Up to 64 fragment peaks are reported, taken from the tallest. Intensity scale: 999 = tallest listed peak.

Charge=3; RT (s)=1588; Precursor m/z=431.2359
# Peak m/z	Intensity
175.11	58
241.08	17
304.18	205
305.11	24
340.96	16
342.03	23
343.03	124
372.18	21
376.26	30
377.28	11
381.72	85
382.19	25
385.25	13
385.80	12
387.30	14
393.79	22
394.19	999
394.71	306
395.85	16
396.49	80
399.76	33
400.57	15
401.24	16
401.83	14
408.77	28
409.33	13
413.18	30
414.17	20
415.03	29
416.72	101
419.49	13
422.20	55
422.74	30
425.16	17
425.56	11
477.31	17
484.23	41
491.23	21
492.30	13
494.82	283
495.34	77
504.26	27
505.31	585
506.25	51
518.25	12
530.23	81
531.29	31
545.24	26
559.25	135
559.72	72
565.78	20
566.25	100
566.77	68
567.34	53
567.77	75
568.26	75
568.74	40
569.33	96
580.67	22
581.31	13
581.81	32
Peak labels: 175.11 (y1), 304.18 (y2), 530.23 (y4), 394.19 (y6^2), 376.26 (b1), 505.31 (b2), 381.72 (b4^2), 494.82 (b6^2), 559.25 (b7^2), 377.28 (b1 isotope), 506.25 (b2 isotope), 531.29 (y4 isotope)
Likeliest peptide: (+304.21)-AETRPEER
Estimated probability: 99%
Not ruled out: none in contention
Molecular formula: C47[13C]7H91N15[15N]2O19 | Precursor mass error: +0.5 ppm | Explained intensity: 56% | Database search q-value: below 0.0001 | From protein: histidine kinase (KY5_1134c, A0A291Q3G5) | Residues: 989-996 | Residues whose order the peaks leave open: T3-R4, P5-E6

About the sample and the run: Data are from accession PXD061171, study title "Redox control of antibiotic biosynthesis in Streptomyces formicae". Organism: Streptomyces formicae. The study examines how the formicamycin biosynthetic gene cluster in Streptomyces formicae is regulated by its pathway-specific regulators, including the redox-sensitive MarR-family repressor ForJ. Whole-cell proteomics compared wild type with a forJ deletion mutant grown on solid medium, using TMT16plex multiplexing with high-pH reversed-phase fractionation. Sample conditions: material: whole-cell biomass; medium: SFM agar; time: 5 days growth. Peptides were generated by digestion with trypsin. MS/MS on Orbitrap Eclipse, fragmentation by CID. MS2 resolution: low (0.5 m/z tolerance).